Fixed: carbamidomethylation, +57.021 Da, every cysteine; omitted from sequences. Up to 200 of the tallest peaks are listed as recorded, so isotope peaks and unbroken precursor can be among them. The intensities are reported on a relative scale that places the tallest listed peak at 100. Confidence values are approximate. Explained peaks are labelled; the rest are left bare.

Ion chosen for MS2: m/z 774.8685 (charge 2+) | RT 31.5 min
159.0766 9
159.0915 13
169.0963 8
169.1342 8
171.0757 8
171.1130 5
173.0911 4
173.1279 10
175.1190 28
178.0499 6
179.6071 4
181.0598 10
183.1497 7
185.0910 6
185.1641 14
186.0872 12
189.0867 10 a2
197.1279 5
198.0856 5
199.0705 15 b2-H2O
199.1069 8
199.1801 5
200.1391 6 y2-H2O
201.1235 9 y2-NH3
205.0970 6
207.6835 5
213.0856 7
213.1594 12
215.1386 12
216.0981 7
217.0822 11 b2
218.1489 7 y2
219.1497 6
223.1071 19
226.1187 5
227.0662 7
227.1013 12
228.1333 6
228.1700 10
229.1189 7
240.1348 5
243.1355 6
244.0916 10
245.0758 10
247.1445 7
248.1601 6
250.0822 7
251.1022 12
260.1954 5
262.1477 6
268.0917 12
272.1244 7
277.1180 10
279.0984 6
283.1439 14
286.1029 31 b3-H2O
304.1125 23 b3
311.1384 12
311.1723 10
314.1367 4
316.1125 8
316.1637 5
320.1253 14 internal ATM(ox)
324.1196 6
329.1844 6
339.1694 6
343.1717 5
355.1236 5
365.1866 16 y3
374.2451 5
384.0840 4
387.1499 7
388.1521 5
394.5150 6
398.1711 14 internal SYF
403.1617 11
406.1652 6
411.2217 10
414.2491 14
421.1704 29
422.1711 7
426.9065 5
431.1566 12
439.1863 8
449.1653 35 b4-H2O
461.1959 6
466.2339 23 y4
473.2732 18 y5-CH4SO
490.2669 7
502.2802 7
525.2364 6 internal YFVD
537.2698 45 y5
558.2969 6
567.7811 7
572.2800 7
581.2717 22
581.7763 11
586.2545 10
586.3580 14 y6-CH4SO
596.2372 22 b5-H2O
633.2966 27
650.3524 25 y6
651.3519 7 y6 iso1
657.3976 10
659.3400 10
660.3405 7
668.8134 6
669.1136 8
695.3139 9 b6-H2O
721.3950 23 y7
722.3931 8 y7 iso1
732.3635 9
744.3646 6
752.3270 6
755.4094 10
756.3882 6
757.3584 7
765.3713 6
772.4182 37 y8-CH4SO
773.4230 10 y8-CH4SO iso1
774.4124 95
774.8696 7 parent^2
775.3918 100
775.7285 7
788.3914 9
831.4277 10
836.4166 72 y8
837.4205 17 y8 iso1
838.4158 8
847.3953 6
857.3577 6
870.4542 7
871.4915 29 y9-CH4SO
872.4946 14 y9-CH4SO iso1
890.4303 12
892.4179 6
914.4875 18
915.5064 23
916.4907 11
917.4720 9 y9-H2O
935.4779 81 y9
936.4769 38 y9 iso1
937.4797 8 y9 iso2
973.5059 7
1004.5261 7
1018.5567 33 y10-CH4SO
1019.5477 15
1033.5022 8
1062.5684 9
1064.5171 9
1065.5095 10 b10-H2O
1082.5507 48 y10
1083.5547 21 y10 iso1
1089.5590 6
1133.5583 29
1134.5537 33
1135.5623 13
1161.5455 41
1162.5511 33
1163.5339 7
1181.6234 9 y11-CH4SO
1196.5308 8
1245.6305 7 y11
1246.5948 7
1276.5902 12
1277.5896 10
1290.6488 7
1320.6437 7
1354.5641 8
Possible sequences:
1) ESSYFVDAIATM(ox)AK, probability 99%
Chemical formula: C68H105N15O24S
Error: +3.0 ppm
Intensity explained: 37%
Bonds covered: 11 of 13

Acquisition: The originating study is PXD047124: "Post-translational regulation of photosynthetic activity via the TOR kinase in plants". The sample analysed here came from Nicotiana benthamiana. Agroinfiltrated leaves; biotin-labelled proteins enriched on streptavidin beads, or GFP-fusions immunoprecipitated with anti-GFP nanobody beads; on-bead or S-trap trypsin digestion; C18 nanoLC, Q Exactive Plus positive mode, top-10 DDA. Conditions of this sample: material: leaf; treatment: biotin labelling; time: 30 min; extract: streptavidin enrichment of biotinylated proteins. Digestion of the proteins employed trypsin. Fragmentation technique: HCD.